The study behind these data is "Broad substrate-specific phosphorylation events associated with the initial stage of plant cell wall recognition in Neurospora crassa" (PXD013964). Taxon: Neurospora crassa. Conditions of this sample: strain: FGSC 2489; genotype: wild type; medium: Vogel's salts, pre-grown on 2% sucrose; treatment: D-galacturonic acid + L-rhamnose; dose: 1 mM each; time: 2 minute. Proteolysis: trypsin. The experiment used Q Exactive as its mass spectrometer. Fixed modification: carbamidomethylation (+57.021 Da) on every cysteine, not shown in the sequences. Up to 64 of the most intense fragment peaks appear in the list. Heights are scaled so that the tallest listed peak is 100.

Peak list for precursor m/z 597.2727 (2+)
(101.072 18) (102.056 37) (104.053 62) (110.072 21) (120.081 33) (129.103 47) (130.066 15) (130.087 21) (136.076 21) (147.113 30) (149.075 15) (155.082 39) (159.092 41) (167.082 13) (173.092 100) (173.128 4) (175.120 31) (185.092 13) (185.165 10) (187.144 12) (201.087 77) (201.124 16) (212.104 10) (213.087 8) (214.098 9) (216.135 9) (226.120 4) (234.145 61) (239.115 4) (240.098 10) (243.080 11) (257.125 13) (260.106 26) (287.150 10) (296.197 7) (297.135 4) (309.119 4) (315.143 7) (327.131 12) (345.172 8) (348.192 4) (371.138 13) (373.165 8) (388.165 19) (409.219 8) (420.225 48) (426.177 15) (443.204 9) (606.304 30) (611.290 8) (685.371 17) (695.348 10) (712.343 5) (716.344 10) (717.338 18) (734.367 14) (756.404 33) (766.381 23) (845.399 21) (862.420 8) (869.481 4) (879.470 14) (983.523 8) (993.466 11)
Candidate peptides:
#1 AEMQQWWSK, probability 99%
Molecular formula: C54H76N14O15S
Calculated mass: 1192.5335 Da
Mass error: -2.2 ppm
Organism: Neurospora crassa
Fragment annotation:
(101.072 18) [immonium Q] (102.056 37) [immonium E] (104.053 62) [immonium M] (110.072 21) [none] (120.081 33) [none] (129.103 47) [y1-H2O] (130.066 15) [none] (130.087 21) [y1-NH3] (136.076 21) [none] (147.113 30) [y1] (149.075 15) [none] (155.082 39) [none] (159.092 41) [immonium W] (167.082 13) [none] (173.092 100) [a2] (173.128 4) [none] (175.120 31) [none] (185.092 13) [none] (185.165 10) [none] (187.144 12) [none] (201.087 77) [b2] (201.124 16) [none] (212.104 10) [none] (213.087 8) [none] (214.098 9) [none] (216.135 9) [y2-H2O] (226.120 4) [none] (234.145 61) [y2] (239.115 4) [none] (240.098 10) [none] (243.080 11) [none] (257.125 13) [int(QQ)] (260.106 26) [int(MQ)] (287.150 10) [int(QW-CO)] (296.197 7) [none] (297.135 4) [none] (309.119 4) [none] (315.143 7) [int(QW)] (327.131 12) [none] (345.172 8) [int(WW-CO)] (348.192 4) [none] (371.138 13) [none] (373.165 8) [int(WW)] (388.165 19) [int(MQQ)] (409.219 8) [none] (420.225 48) [y3] (426.177 15) [none] (443.204 9) [int(QQW)] (606.304 30) [y4] (611.290 8) [none] (685.371 17) [none] (695.348 10) [none] (712.343 5) [none] (716.344 10) [none] (717.338 18) [y5-NH3] (734.367 14) [y5] (756.404 33) [none] (766.381 23) [none] (845.399 21) [y6-NH3] (862.420 8) [y6] (869.481 4) [none] (879.470 14) [none] (983.523 8) [none] (993.466 11) [y7]